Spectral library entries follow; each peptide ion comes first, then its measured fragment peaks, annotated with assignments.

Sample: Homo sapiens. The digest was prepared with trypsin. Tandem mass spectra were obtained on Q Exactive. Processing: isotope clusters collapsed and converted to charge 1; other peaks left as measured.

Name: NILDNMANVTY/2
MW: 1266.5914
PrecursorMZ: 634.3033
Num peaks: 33
141.102 6
146.413 5
155.116 10
159.090 12
165.054 14
173.128 12 VT-CO internal
175.119 11
182.081 62 y1
183.112 11 VT-H2O internal
185.164 49
200.139 100 a2
201.122 32 VT internal
208.817 6
213.160 6
214.117 6 NV internal
228.134 16 b2
235.143 40
263.139 12
273.119 9
283.127 75 y2
304.074 7
341.217 12 b3
345.480 7
400.855 7
581.103 9
629.552 9
701.328 17 b6
741.325 10
886.412 10 b8
985.472 10 b9
1057.512 53
1078.521 11
1244.054 10
ID confidence: 0.99

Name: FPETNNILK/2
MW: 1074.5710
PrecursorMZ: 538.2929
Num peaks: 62
144.141 1
147.042 1
147.112 10 y1
155.240 1
156.175 2
157.096 9
157.133 4
159.076 1
159.091 1
159.112 1
167.054 2
169.376 1
170.059 1
173.127 1
175.118 4
185.127 4
188.070 2
197.455 2
199.107 3 PE-CO internal
199.179 2
200.099 1
201.122 3
205.099 3
216.097 1 TN internal
217.133 10 a2
221.127 1
223.063 3
227.102 7 PE internal
233.095 2
242.148 2
243.132 3
245.127 2 b2
249.158 6
260.195 6 y2
277.154 4
282.794 1
288.202 2
293.111 2
299.057 26
308.168 3
369.847 1
403.233 2
417.038 2
429.924 2
455.186 2
484.325 3
556.234 2 PETNN internal
601.358 2 y5
641.334 9
665.317 2
669.321 4
679.360 3
702.411 20 y6
703.292 3 b6
704.533 2
782.407 2
815.443 3
831.451 36 y7
837.459 5
841.417 13
910.499 11 y8-H2O
928.503 100 y8
ID confidence: 0.99